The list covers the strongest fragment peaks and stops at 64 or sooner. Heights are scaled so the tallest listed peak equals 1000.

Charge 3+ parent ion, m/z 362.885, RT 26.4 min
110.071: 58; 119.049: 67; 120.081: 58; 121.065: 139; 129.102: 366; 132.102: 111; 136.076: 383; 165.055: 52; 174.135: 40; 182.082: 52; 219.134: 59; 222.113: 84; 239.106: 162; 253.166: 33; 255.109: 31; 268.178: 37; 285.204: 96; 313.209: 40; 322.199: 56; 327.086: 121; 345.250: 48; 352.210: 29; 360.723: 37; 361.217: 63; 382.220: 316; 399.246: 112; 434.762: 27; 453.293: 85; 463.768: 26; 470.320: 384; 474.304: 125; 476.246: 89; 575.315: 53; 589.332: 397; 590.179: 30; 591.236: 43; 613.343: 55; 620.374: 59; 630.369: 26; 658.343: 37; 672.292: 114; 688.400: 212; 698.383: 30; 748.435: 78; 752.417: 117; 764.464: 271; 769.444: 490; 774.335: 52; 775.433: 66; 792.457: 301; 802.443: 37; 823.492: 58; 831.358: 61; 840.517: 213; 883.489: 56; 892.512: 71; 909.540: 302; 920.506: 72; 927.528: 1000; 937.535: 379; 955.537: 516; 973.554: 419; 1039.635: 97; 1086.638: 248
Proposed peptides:
1. RKNVDRVSI, probability 99%
Chemical formula: C45H83N17O14
Explained intensity: 36%
Cleavages seen: 7 of 8
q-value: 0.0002
Organism: Homo sapiens
Measured neutral mass: 1085.633 Da
Residues the ladder does not order: R1-K2
Peaks accounted for: 132.102: y1 | 219.134: y2 | 474.304: y4 | 589.332: y5 | 688.400: y6 | 802.443: y7 | 285.204: b2 | 399.246: b3 | 613.343: b5 | 769.444: b6 | 434.762: b7(2+) | 955.537: b8 | 268.178: b2-NH3 | 382.220: b3-NH3 | 752.417: b6-NH3 | 937.535: b8-H2O | 1086.638: parent

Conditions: The sample material stems from Homo sapiens. Conditions of this sample: material: primary tumor tissue (colon); clinical group: colorectal adenocarcinoma; extract: HLA class I peptides (W6/32 immunoprecipitation). Take into account that no protease digestion was applied to these peptides. Recorded on Orbitrap Ascend.